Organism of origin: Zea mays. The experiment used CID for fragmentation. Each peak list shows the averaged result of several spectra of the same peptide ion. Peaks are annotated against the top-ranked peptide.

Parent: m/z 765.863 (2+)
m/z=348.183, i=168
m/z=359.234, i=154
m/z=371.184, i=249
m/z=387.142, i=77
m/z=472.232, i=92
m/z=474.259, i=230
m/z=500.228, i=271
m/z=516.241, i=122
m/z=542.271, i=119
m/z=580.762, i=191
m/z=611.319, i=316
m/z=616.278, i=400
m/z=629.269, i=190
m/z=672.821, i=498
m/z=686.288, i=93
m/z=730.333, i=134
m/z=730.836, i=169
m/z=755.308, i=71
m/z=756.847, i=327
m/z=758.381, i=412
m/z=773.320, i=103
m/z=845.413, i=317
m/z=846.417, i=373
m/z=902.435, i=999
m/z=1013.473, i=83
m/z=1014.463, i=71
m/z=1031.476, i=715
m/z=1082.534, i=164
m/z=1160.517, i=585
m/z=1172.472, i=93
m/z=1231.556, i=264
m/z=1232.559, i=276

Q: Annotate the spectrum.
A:
359.23 → y3
474.26 → y4
611.32 → y5
758.38 → y6
845.41 → y7
902.44 → y8
1031.48 → y9
516.24 → y9++
1160.52 → y10
580.76 → y10++
1231.56 → y11
616.28 → y11++
672.82 → y12++
730.33 → y13++
371.18 → b4
500.23 → b5
629.27 → b6
686.29 → b7
773.32 → b8
1172.47 → b11
1013.47 → y9-H2O
755.31 → b8-H2O
472.23 → a5
756.85 → parent-H2O++
387.14 → internal AEEG
730.84 → y13++ isotope
1014.46 → y9-H2O isotope
1232.56 → y11 isotope

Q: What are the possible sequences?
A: ADLAEEGSFHDAIR
Est. probability: 99%
Alternatives: none found

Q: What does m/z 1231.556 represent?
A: The identity of the m/z 1231.556 peak is y11: the last 11 residues (AEEGSFHDAIR), charge 1+.

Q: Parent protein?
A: Dihydroflavonol 4-reductase (A1, P51108), residues 68 to 81.

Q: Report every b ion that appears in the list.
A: b4, b5, b6, b7, b8 and b11.